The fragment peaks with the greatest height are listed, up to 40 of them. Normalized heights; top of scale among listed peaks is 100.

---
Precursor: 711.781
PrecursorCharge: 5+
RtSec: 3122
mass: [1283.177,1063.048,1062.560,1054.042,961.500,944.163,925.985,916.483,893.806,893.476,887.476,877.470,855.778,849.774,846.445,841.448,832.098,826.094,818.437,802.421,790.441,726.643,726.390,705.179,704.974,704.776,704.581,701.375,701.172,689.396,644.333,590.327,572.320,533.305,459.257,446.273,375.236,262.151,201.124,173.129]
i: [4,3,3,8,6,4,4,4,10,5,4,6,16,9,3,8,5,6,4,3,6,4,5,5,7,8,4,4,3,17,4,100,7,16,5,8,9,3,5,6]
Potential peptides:
- VTQSDLYKKTQETLSQAGQKTSAALSTVGSAISR (confidence 90%)
PTMs: none; Cleavages seen: 16 of 33; Taxon: Homo sapiens; Observed mass: 3553.869 Da
Fragment ions: 262.151 is y2, 375.236 is y3, 446.273 is y4, 533.305 is y5, 590.327 is y6, 689.396 is y7, 790.441 is y8, 877.470 is y9, 201.124 is b2, 644.333 is b6, 818.437 is b14^2, 925.985 is b16^2, 961.500 is b17^2, 1054.042 is b19^2, 832.098 is b23^3, 1283.177 is b24^2, 855.778 is b24^3, 893.476 is b25^3, 572.320 is y6-H2O, 173.129 is a2, 893.806 is b25^3+i

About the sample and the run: The biological material was derived from Homo sapiens. The proteins had been digested by trypsin. For these spectra the fragmentation method was HCD.